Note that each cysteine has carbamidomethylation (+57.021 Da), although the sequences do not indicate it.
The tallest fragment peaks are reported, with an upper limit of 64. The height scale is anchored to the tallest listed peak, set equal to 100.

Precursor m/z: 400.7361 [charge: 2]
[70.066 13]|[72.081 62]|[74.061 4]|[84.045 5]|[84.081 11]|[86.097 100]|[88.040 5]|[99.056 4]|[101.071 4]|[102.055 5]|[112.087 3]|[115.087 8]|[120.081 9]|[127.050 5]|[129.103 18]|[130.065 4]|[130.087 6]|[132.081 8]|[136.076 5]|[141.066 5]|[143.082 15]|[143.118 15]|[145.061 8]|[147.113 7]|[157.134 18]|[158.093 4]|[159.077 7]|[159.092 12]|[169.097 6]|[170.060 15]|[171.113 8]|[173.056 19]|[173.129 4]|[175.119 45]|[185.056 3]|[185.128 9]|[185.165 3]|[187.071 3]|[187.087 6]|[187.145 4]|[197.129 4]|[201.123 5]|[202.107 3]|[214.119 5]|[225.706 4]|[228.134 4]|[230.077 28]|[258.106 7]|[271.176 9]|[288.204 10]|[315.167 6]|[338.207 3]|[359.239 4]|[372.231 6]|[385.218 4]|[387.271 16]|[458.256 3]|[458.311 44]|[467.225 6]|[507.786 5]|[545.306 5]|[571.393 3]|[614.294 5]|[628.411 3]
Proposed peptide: DGGLAVLR
ID confidence: firm
Elemental formula: C34H61N11O11 | Matched intensity: 60% | Source protein: Dihydroxy-acid dehydratase (ilvD, A0ABY6I9G1) | Position in protein: 425-432 | Precursor neutral mass: 799.458 Da
What each peak is: 175.12 y1, 288.20 y2, 387.27 y3, 458.31 y4, 571.39 y5, 628.41 y6, 173.06 b2, 230.08 b3, 158.09 y1-17, 271.18 y2-17, 88.04 a1, 145.06 a2, 143.12 int GL-28, 157.13 int LA-28, 171.11 int GL, 185.13 int LA, 228.13 int GGL, 72.08 immonium V, 86.10 immonium L/I, 112.09 immonium R-17

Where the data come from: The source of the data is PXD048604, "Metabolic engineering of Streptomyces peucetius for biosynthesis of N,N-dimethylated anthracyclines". The biological material was derived from Streptomyces peucetius subsp. caesius. For digestion, trypsin was used. Instrument: Q Exactive HF; fragmentation: HCD.